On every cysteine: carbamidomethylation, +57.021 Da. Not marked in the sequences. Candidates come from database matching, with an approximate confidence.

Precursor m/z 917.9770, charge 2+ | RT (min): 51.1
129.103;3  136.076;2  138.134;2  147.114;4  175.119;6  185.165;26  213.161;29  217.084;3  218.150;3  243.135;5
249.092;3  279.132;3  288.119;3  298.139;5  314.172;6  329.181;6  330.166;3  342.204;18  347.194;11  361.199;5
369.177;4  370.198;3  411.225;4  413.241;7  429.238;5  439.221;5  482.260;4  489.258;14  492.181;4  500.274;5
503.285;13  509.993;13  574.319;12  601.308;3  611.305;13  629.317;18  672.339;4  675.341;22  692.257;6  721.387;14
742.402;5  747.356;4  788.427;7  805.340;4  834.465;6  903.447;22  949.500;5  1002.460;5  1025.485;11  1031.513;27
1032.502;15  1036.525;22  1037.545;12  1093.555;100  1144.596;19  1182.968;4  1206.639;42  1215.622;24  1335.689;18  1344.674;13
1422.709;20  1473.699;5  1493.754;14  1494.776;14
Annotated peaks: 147.114 -> y1, 218.150 -> y2, 347.194 -> y3, 503.285 -> y5, 574.319 -> y6, 721.387 -> y7, 949.500 -> y9, 1036.525 -> y10, 1093.555 -> y11, 1206.639 -> y12, 1335.689 -> y13, 1422.709 -> y14, 1493.754 -> y15, 213.161 -> b2, 342.204 -> b3, 413.241 -> b4, 500.274 -> b5, 629.317 -> b6, 742.402 -> b7, 129.103 -> y1-H2O, 329.181 -> y3-H2O, 330.166 -> y3-NH3, 429.238 -> y4-NH3, 482.260 -> b5-H2O, 611.305 -> b6-H2O, 185.165 -> a2, 217.084 -> SE internal, 243.135 -> LE internal, 288.119 -> EAS internal, 314.172 -> LEA internal
Possible peptides: {"VLEASEIGSDLFAGVEAK": "99%"}
Modifications: none
Monoisotopic mass: 1833.9360 Da
Mass error: +1.9 ppm
Bonds covered: 14 of 17
Protein match: Beta-tectorin (TECTB, Q96PL2)
Residues: 174-191
Measured neutral mass: 1833.939 Da
Order not fixed by the main ion series: V1-L2, D10-L11, G14-V15

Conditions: Species sampled: Homo sapiens. Fragmentation: HCD.